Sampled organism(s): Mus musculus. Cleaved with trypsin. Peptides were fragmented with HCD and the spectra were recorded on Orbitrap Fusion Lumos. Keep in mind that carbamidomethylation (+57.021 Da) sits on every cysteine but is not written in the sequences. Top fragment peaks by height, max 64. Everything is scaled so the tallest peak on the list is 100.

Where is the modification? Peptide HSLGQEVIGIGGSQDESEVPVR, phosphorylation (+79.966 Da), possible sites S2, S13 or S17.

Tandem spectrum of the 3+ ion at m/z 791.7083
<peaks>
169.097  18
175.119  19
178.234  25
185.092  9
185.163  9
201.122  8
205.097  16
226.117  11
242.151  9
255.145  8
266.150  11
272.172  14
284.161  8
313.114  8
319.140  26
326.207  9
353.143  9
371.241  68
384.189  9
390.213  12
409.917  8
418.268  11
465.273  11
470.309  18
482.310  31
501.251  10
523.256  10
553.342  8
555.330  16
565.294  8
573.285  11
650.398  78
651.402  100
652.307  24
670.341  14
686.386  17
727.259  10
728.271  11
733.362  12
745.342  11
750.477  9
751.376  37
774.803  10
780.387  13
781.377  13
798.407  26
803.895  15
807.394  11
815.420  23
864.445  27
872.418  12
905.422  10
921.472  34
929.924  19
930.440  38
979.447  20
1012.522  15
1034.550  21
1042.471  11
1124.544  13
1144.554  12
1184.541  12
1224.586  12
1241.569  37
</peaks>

ion(s): y6 at 686.386, y7 at 815.420 and y8 at 930.440 | fits: S13 | does not fit: S17. Fits S13, not S2: b7 at 751.376, b8 at 864.445 and b9 at 921.472. The peptide is HSLGQEVIGIGGS(ph)QDESEVPVR; the site is S13.

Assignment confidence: 0.98
What each peak is:
m/z 175.119: y1
m/z 371.241: y3
m/z 470.309: y4
m/z 523.256: b5
m/z 652.307: b6
m/z 686.386: y6
m/z 733.362: b7-H2O
m/z 751.376: b7
m/z 798.407: y7-NH3
m/z 815.420: y7
m/z 864.445: b8
m/z 921.472: b9
m/z 930.440: y8
m/z 1034.550: b10
m/z 1184.541: y11-H3PO4
m/z 1241.569: y12-H3PO4